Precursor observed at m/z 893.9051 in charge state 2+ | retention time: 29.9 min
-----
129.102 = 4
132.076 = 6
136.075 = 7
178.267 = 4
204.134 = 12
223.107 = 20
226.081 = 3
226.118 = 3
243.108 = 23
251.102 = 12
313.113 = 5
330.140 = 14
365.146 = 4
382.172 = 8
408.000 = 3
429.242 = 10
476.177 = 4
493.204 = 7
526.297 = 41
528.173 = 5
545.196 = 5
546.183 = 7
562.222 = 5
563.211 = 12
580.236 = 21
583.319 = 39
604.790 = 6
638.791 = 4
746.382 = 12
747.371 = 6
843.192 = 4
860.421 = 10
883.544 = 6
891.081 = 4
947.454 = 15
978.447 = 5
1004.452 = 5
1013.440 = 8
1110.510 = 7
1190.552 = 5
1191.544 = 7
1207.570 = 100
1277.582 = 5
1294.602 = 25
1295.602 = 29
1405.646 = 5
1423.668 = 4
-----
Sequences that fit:
* SYNQSPYSNYGPPQGK - confident
Modifications: none | Chemical formula: C79H111N21O27 | Calculated mass: 1785.7958 Da | Precursor error: -0.1 ppm | Organism: Homo sapiens | Peptide ends: one end was not made by the enzyme | Stretches of unproven order: S1-Y2, P13-Q14, G15-K16
Marked peaks:
y1-H2O: 129.102
imm Y: 136.075
y2: 204.134
a2: 223.107
int(PQ): 226.118
int(NQ): 243.108
b2: 251.102
int(NQS): 330.140
b3: 365.146
y4: 429.242
b4-NH3: 476.177
b4: 493.204
y5: 526.297
b5-H2O: 562.222
b5-NH3: 563.211
b5: 580.236
y6: 583.319
y7: 746.382
y8: 860.421
y9: 947.454
y10: 1110.510
y11-NH3: 1190.552
y11: 1207.570
y12-NH3: 1277.582
y12: 1294.602
y12 isotope: 1295.602
y13-NH3: 1405.646

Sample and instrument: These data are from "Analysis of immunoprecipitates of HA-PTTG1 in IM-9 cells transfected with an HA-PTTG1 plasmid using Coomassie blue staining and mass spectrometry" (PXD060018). The biological source of the sample is Homo sapiens. Sample details: strain: IM-9; material: cells; genotype: overexpression of HA-PTTG1; treatment: anti-HA immunoprecipitation (bait HA-PTTG1); extract: anti-HA agarose immunoprecipitate, SDS-PAGE gel bands. The protein sample was treated with trypsin for digestion. Data were collected with HCD fragmentation on LTQ Orbitrap.